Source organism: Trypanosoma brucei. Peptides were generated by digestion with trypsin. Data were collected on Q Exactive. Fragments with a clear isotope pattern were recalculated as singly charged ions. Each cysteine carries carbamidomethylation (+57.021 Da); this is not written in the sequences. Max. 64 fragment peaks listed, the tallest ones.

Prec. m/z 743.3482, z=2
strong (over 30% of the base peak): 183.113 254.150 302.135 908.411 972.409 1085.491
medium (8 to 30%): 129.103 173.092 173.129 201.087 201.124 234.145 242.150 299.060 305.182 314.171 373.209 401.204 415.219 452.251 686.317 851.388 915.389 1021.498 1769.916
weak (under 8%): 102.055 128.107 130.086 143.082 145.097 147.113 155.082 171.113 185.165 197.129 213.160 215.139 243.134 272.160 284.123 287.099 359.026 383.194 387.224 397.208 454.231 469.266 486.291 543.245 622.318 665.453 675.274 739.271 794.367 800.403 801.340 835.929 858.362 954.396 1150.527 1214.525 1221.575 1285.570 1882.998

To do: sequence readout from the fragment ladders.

The 2+ precursor at m/z 743.3482 corresponds to a neutral mass of 1484.682 Da.

y-ion ladder, read starting at the C-terminus, from H2O plus a proton (19.018):
y1 147.113: +128.095 = K
y2 234.145: +87.032 = S
y3 305.182: +71.037 = A
y4 452.251: +147.069 = F
y6 686.317: +234.066 = a gap that fits M(+15.99) + S (order open)
y7 801.340: +115.023 = D
y8 858.362: +57.022 = G
y9 915.389: +57.027 = G
y10 972.409: +57.020 = G
y11 1085.491: +113.082 = L/I
y12 1214.525: +129.034 = E
y13 1285.570: +71.045 = A
What remains between the final y ion and the whole peptide (MH+)? 200.12 = a gap that fits L/I + S, or T + V (order open)

b ions in order from the N-terminus, measured from a proton (1.007):
b2 201.124: +200.117 = a gap that fits L/I + S, or T + V (order open)
b3 272.160: +71.036 = A
b4 401.204: +129.044 = E

Together the steps give [gap 200.117]AELGGGD[gap 234.066]FASK, with each open stretch written as its mass. L stands for leucine or isoleucine, which have the same mass.

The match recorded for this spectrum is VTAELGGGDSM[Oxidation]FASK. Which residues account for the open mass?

VT weighs 200.116, for the gap of 200.117.
SM[Oxidation] weighs 234.067, for the gap of 234.066.
Peptide mass: 1484.682 Da (calculated).

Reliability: 99%
Ion assignments: {"147.113": "y1+", "234.145": "y2+", "305.182": "y3+", "452.251": "y4+", "686.317": "y6+", "801.340": "y7+", "858.362": "y8+", "915.389": "y9+", "972.409": "y10+", "1085.491": "y11+", "543.245": "y11++", "1214.525": "y12+", "1285.570": "y13+", "201.124": "b2+", "272.160": "b3+", "401.204": "b4+", "129.103": "y1-H2O+", "130.086": "y1-NH3+", "622.318": "y6-CH4SO+", "794.367": "y8-CH4SO+", "851.388": "y9-CH4SO+", "908.411": "y10-CH4SO+", "954.396": "y10-H2O+", "1021.498": "y11-CH4SO+", "1221.575": "y13-CH4SO+", "183.113": "b2-H2O+", "254.150": "b3-H2O+", "383.194": "b4-H2O+", "173.129": "a2+", "373.209": "a4+", "145.097": "int(TA-CO)", "155.082": "int(TA-H2O)", "171.113": "int(LG)", "173.092": "int(TA)", "201.087": "int(AE)", "215.139": "int(EL-CO)", "243.134": "int(EL)", "284.123": "int(TAE-H2O)", "287.099": "int(GGGD)", "302.135": "int(TAE)", "314.171": "int(AEL)", "415.219": "int(TAEL)", "102.055": "imm(E)"}